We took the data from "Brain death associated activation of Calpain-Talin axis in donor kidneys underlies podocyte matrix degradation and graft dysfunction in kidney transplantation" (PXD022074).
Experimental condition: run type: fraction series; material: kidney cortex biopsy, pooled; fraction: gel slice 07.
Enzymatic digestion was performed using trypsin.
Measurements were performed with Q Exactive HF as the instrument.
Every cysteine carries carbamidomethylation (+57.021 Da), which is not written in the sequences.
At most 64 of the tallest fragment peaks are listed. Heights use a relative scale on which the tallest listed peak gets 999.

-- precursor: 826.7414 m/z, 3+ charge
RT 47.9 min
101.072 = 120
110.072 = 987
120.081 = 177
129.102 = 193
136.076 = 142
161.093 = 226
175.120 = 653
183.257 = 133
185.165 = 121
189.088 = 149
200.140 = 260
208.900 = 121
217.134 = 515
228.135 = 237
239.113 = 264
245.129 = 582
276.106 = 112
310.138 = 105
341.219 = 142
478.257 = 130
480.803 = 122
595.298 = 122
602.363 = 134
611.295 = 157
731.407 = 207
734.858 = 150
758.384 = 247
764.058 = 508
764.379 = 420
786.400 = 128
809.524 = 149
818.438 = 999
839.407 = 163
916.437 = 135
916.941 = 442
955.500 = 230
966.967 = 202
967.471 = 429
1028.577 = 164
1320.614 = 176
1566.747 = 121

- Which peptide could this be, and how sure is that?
  TSPFLTHQVFN(deam)SYHSETNIVR, 90%

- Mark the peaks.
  [(818.438, "y(7)"), (110.072, "immonium H"), (175.120, "y(1)"), (245.129, "int PF"), (217.134, "int PF-28"), (967.471, "y(16)(2+) 13C"), (239.113, "int TH"), (200.140, "int QV-28"), (228.135, "int QV"), (955.500, "y(8)"), (161.093, "a(2)"), (731.407, "y(6)"), (966.967, "y(16)(2+)"), (120.081, "immonium F"), (1320.614, "y(11)"), (839.407, "y(14)-17(2+)"), (189.088, "b(2)"), (136.076, "immonium Y"), (916.437, "y(15)(2+)"), (602.363, "y(5)"), (478.257, "y(8)(2+)"), (1566.747, "y(13)"), (101.072, "immonium Q")]

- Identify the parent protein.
  Glycine dehydrogenase (decarboxylating), mitochondrial (GLDC, P23378), residues 516 to 536.

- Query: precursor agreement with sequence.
  Calc. m/z 826.7398, error +1.9 ppm.

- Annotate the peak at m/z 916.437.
  Identity of m/z 916.437: y(15)(2+) - the last 15 residues (HQVFNSYHSETNIVR), charge 2+.